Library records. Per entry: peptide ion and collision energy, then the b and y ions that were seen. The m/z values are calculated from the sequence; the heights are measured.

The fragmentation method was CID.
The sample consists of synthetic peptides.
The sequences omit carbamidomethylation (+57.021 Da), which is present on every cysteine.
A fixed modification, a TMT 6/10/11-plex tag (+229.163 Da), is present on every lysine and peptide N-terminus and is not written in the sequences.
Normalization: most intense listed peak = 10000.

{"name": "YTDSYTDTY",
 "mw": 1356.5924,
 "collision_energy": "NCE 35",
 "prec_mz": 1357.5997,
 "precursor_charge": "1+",
 "m_z": [393.234, 494.281, 609.308, 696.340, 859.404, 960.451, 1075.478, 1176.526],
 "intensity": [200, 300, 3899, 1000, 1700, 1000, 10000, 2100],
 "annotation": ["b_1", "b_2", "b_3", "b_4", "b_5", "b_6", "b_7", "b_8"]}

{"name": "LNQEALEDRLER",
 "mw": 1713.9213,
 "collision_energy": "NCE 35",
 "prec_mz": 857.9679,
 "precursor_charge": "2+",
 "m_z": [343.254, 417.246, 457.297, 573.347, 585.356, 649.849, 686.844, 688.374, 706.391, 714.398, 770.912, 785.435, 817.416, 898.520, 1001.537, 1027.562, 1130.580, 1142.589, 1298.690, 1372.682, 1411.774, 1540.817],
 "intensity": [615, 2307, 615, 4460, 923, 923, 923, 1384, 923, 3538, 9536, 1538, 308, 1384, 1384, 3999, 154, 10000, 461, 308, 154, 3230],
 "annotation": ["b_1", "y_3", "b_2", "y_4", "b_3", "b_9^2+", "y_11^2+", "y_5", "b_10^2+", "b_4", "b_11^2+", "b_5", "y_6", "b_6", "y_8", "b_7", "y_9", "b_8", "b_9", "y_11", "b_10", "b_11"]}

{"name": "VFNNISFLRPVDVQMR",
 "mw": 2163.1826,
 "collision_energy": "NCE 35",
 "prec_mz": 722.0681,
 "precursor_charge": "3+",
 "m_z": [329.239, 476.307, 533.286, 557.313, 590.350, 630.848, 648.313, 660.885, 674.364, 704.393, 747.382, 758.945, 787.927, 816.459, 817.477, 844.435, 844.949, 865.993, 904.509, 918.483, 930.022, 995.543, 1051.577, 1164.661],
 "intensity": [500, 200, 5000, 200, 300, 200, 200, 1400, 100, 700, 100, 100, 200, 10000, 2000, 2200, 800, 400, 400, 1700, 2000, 900, 200, 200],
 "annotation": ["b_1", "b_2", "y_4", "y_9^2+", "b_3", "y_10^2+", "y_5", "b_9^2+", "y_11^2+", "b_4", "y_6", "b_11^2+", "y_13^2+", "b_12^2+", "b_5", "y_7", "y_14^2+", "b_13^2+", "b_6", "y_15^2+", "b_14^2+", "b_15^2+", "b_7", "b_8"]}

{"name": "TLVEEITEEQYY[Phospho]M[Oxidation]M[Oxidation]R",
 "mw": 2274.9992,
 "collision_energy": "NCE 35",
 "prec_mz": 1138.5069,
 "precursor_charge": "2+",
 "m_z": [331.218, 444.302, 469.190, 543.370, 631.217, 672.413, 681.741, 712.219, 738.283, 801.456, 802.804, 867.325, 875.283, 914.540, 916.860, 973.402, 1003.341, 1015.587, 1132.384, 1144.630, 1261.427, 1273.672, 1362.474, 1401.731, 1475.558, 1564.794, 1604.601, 1733.643, 1807.824, 1832.712, 1945.796, 1954.859],
 "intensity": [500, 2000, 500, 2900, 900, 4900, 500, 1000, 700, 8301, 2500, 700, 3000, 10000, 1600, 1000, 900, 5400, 300, 2800, 600, 5098, 3601, 3701, 1500, 1300, 600, 1200, 900, 1200, 300, 600],
 "annotation": ["b_1", "b_2", "y_3", "b_3", "y_8^2+", "b_4", "y_9^2+", "y_4", "y_10^2+", "b_5", "y_11^2+", "y_12^2+", "y_5", "b_6", "y_13^2+", "y_14^2+", "y_6", "b_7", "y_7", "b_8", "y_8", "b_9", "y_9", "b_10", "y_10", "b_11", "y_11", "y_12", "b_12", "y_13", "y_14", "b_13"]}

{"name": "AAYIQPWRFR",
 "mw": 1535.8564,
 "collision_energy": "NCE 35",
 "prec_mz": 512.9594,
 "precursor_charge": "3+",
 "m_z": [175.119, 301.207, 322.187, 372.244, 381.214, 445.243, 478.288, 501.785, 535.308, 583.317, 608.345, 618.835, 648.392, 664.368, 681.880, 761.421, 776.450, 873.503, 889.479],
 "intensity": [900, 600, 900, 3401, 5098, 1000, 700, 800, 10000, 500, 3501, 1100, 6299, 400, 3899, 4399, 2400, 400, 200],
 "annotation": ["y_1", "b_1", "y_2", "b_2", "y_5^2+", "y_6^2+", "y_3", "y_7^2+", "b_3", "y_8^2+", "b_8^2+", "y_9^2+", "b_4", "y_4", "b_9^2+", "y_5", "b_5", "b_6", "y_6"]}